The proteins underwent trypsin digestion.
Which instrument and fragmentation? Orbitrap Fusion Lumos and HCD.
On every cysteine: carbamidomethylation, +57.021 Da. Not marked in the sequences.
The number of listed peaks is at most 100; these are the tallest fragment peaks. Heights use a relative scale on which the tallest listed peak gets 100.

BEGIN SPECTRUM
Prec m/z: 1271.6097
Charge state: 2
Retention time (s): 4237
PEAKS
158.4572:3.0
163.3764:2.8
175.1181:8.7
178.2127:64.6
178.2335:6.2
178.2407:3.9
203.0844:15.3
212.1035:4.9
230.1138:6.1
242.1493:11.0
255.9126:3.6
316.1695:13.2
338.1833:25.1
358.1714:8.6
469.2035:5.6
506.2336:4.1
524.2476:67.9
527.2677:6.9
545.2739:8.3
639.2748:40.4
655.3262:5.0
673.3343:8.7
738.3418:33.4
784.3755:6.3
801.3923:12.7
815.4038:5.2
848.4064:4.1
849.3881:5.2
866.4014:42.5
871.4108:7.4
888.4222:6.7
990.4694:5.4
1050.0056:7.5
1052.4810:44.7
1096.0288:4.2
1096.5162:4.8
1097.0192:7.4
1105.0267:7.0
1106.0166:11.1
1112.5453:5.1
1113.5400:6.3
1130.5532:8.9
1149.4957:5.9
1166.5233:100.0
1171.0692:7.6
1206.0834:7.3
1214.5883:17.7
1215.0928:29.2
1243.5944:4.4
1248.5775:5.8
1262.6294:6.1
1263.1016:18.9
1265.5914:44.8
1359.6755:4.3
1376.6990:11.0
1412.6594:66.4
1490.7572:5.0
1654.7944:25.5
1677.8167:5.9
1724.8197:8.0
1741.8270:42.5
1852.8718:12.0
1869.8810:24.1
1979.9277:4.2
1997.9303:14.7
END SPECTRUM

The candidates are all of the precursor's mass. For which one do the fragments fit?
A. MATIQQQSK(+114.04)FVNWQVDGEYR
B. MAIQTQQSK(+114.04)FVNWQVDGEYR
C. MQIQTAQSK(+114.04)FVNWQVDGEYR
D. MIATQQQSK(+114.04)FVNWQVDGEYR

MAIQTQQSK(+114.04)FVNWQVDGEYR, labeled B.

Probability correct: 99%
Fragment annotation:
  175.1181 y1
  338.1833 y2
  524.2476 y4
  639.2748 y5
  738.3418 y6
  866.4014 y7
  1052.4810 y8
  1166.5233 y9
  1265.5914 y10
  1412.6594 y11
  1654.7944 y12
  1741.8270 y13
  871.4108 y13(2+)
  1869.8810 y14
  1997.9303 y15
  1050.0056 y16(2+)
  1206.0834 y19(2+)
  203.0844 b2
  316.1695 b3
  545.2739 b5
  673.3343 b6
  801.3923 b7
  888.4222 b8
  1130.5532 b9
  1376.6990 b11
  1490.7572 b12
  506.2336 y4-18
  1149.4957 y9-17
  1248.5775 y10-17
  1724.8197 y13-17
  1852.8718 y14-17
  1979.9277 y15-18
  990.4694 y15-18(2+)
  1105.0267 y17-18(2+)
  527.2677 b5-18
  655.3262 b6-18
  784.3755 b7-17
  1112.5453 b9-18
  1113.5400 b9-17
  1359.6755 b11-17
  1263.1016 precursor-17(2+)
  212.1035 internal QT-18
  230.1138 internal QT
  242.1493 internal IQ
  358.1714 internal QTQ